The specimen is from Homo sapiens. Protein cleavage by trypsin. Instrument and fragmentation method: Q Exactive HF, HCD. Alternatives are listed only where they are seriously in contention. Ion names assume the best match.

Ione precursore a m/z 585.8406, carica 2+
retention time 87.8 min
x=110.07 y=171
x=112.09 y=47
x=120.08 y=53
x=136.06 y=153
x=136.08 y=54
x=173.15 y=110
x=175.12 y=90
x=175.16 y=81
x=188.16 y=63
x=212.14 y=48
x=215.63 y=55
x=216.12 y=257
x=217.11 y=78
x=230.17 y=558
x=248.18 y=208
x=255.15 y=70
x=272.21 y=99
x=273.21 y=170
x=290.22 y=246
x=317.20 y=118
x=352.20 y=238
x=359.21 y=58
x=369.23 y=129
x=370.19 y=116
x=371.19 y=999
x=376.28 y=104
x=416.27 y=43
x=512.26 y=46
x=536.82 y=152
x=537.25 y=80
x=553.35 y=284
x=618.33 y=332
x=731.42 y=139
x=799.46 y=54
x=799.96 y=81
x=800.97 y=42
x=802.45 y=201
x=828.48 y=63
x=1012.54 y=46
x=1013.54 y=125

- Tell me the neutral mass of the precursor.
  First m/z − 1.00728, then × 2: 1169.667 Da.

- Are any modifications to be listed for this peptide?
  Yes. On the peptide: a TMT 6/10/11-plex tag on the N-terminus.

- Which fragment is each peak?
  112.09 -> R-NH3 immonium, 175.12 -> y1, 230.17 -> intact tag, 255.15 -> y2-NH3, 317.20 -> b1, 352.20 -> y3-NH3, 369.23 -> y3, 416.27 -> b2, 553.35 -> y5, 618.33 -> b4, 731.42 -> b5, 802.45 -> b6

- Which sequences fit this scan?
  (tmt)-SVSDLAPPR
Chance of being right: 0.99

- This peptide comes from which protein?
  Anaphase-promoting complex subunit 16 (ANAPC16, Q96DE5), residues 24 to 32.